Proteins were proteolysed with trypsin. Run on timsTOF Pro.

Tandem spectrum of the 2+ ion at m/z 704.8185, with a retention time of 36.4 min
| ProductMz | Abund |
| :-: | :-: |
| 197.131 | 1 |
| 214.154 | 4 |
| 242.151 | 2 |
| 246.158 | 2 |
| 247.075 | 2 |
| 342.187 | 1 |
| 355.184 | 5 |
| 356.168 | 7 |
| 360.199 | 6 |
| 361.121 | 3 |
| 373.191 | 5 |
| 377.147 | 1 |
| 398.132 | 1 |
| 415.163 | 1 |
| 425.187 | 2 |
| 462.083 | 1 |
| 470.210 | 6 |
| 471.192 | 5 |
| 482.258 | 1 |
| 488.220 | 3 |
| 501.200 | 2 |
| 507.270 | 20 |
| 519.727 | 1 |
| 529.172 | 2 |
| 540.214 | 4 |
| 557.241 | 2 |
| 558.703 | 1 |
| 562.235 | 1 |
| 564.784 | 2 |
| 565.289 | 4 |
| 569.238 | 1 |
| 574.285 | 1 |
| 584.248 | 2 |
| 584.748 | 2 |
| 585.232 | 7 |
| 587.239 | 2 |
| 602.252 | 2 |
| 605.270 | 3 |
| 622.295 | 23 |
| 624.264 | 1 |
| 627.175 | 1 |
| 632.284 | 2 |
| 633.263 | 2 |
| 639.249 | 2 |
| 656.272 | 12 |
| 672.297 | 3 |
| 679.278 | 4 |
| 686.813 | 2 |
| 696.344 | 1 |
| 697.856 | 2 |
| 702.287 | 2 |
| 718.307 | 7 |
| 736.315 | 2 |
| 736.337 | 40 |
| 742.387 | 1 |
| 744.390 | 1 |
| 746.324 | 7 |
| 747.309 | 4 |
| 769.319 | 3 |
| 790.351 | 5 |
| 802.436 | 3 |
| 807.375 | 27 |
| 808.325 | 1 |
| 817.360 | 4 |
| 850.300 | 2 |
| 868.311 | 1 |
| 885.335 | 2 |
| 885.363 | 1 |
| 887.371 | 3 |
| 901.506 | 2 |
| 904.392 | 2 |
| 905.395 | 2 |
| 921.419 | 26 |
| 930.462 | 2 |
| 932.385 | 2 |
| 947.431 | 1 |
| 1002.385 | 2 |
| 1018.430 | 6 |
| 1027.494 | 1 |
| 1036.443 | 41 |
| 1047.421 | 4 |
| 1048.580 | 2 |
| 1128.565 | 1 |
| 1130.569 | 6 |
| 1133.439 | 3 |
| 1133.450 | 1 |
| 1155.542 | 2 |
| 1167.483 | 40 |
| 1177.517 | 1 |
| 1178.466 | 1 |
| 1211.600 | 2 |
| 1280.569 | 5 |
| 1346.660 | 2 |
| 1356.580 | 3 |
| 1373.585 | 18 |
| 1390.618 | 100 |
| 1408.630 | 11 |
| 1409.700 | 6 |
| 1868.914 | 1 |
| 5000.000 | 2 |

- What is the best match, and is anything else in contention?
  1. QLMDNANDFNAR 0.99

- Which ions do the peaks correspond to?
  [(1036.443, "y(9)+"), (1167.483, "y(10)+"), (736.337, "y(6)+"), (807.375, "y(7)+"), (921.419, "y(8)+"), (622.295, "y(5)+"), (507.270, "y(4)+"), (656.272, "b(6)-NH3+"), (1408.630, "parent+"), (585.232, "b(5)-NH3+"), (356.168, "b(3)-NH3+"), (470.210, "b(4)-H2O+"), (360.199, "y(3)+"), (1018.430, "y(9)-H2O+"), (790.351, "y(7)-NH3+"), (355.184, "b(3)-H2O+"), (471.192, "b(4)-NH3+"), (373.191, "b(3)+"), (1280.569, "y(11)+"), (214.154, "a(2)+"), (605.270, "y(5)-NH3+"), (488.220, "b(4)+"), (905.395, "y(8)-NH3+ isotope"), (247.075, "int MD"), (584.748, "y(10)++ isotope"), (632.284, "y(11)-NH3++"), (242.151, "b(2)+"), (904.392, "y(8)-NH3+"), (584.248, "y(10)++"), (602.252, "b(5)+"), (885.335, "b(8)-NH3+"), (246.158, "y(2)+"), (342.187, "y(3)-H2O+"), (377.147, "int NDF")]

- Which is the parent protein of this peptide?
  Eukaryotic peptide chain release factor subunit 1 (EDS130_LOCUS17198, A0A815ZDC5, Adineta ricciae), residues 142 to 153; number of other genes with the same peptide: 1.

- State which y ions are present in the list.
  y2, y3, y4, y5, y6, y7, y8, y9, y10 and y11.

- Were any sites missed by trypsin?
  The peptide contains none.